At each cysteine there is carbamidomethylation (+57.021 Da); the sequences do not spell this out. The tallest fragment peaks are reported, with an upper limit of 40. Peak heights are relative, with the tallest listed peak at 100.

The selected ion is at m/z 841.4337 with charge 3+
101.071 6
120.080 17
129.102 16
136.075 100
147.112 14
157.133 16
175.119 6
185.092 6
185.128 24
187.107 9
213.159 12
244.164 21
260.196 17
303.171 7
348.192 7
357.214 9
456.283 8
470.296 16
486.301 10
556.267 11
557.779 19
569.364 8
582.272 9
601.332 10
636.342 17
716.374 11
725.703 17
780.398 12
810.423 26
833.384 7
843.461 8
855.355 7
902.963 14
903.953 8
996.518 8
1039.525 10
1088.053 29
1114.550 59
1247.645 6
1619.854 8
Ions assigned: 101.07 Imm-Q, 120.08 Imm-F, 129.10 y1-H2O, 136.08 Imm-Y, 147.11 y1, 157.13 a2, 185.09 PS internal, 185.13 b2, 187.11 SV internal, 244.16 y2, 348.19 b3, 357.21 IN[Deamidated]K internal, 486.30 y4, 556.27 PSSVGQ internal, 601.33 y5, 725.70 y20³⁺, 810.42 y14²⁺, 843.46 y7, 902.96 y16²⁺, 1039.53 y19²⁺, 1088.05 y20²⁺
Best hit: ALYPSSVGQPFQGAYLEIN[Deamidated]KNPK, probability 0.90 / ALYPSSVGQPFQGAYLEINKN[Deamidated]PK, probability 0.05
The doubt is over which residue is modified.
Mods: deamidation on N19; Mass error: -2.4 ppm; Matched intensity: 61%; Backbone bonds with an ion: 10 of 22; Protein match: Unconventional myosin-Ib (MYO1B, O43795); Location: 953-975; Neutral mass: 2521.279 Da; Order not shown by the fragments: A1-L2, S5-V7, G8-Q9, P10-L16, E17-I18, K20-N21

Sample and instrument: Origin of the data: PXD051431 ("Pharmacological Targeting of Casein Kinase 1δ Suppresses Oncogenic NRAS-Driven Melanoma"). Species: Homo sapiens. Sample details: material: cells; treatment: bait: FLAG-S-USP46; extract: tandem affinity purification (anti-FLAG then S-protein). The protease used was trypsin. Instrument = Q Exactive; fragmentation = HCD.